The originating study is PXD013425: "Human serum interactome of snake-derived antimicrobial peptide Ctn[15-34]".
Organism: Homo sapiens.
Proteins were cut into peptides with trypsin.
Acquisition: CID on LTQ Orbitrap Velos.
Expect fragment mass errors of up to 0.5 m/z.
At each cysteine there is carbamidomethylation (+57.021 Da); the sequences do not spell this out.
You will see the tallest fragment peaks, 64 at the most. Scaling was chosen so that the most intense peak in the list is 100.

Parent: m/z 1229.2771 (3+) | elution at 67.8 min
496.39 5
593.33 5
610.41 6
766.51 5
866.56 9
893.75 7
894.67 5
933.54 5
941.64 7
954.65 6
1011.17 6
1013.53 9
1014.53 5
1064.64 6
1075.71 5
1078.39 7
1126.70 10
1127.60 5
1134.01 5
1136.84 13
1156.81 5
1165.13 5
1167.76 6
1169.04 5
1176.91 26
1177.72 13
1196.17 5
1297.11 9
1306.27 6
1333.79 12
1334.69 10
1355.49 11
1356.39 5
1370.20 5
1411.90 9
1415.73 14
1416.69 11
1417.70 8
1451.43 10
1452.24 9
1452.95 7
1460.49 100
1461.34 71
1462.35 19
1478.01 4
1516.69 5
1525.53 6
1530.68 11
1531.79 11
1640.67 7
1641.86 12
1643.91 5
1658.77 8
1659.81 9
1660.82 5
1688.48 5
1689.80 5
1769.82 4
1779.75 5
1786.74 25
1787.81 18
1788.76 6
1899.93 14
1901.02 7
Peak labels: 496.39 is y4; 866.56 is y7; 1013.53 is y8; 1126.70 is y9; 1415.73 is y11; 1530.68 is y12; 1658.77 is y13; 1786.74 is y14; 1899.93 is y15; 1176.91 is y19²⁺; 1355.49 is y22²⁺; 1411.90 is y23²⁺; 1460.49 is y24²⁺; 1196.17 is y29³⁺; 766.51 is b6; 1075.71 is b9; 1333.79 is b11; 893.75 is b15²⁺; 1078.39 is b18²⁺; 1688.48 is b28²⁺; 1641.86 is y13-NH3; 1167.76 is y19-H2O²⁺; 1451.43 is y24-H2O²⁺; 610.41 is a5; 1297.11 is y21-H2O²⁺ or y21-NH3²⁺; 1014.53 is y8 13C; 1127.60 is y9 13C; 1334.69 is b11 13C; 1416.69 is y11 13C; 1531.79 is y12 13C; 1659.81 is y13 13C; 1787.81 is y14 13C; 1901.02 is y15 13C
Possible peptides: {"VFDEFKPLVEEPQNLIKQN[Deamidated]CELFEQLGEYK with an M+1 precursor": 0.40, "VFDEFKPLVEEPQN[Deamidated]LIKQN[Deamidated]CELFEQLGEYK": 0.25, "VFDEFKPLVEEPQ[Deamidated]NLIKQN[Deamidated]CELFEQLGEYK": 0.10}